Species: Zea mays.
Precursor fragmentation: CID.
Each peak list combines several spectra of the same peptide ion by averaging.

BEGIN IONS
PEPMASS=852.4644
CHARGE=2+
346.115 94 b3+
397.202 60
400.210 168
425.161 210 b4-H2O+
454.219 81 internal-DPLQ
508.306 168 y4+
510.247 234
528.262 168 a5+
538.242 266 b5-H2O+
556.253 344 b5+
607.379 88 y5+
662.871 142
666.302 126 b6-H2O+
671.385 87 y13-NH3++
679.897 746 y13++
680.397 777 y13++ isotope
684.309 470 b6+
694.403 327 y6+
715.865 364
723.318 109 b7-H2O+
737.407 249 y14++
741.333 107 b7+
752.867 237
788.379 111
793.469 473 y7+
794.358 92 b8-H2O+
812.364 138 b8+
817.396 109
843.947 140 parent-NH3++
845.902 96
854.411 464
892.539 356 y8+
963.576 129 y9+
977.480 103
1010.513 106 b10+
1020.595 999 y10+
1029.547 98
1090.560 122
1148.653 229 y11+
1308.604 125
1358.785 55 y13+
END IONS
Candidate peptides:
  ETDPLQGAVVSVTFIK (almost certain)
Share of listed intensity explained: 75%
Stretches of unproven order: E1-T2, P4-L5, T13-K16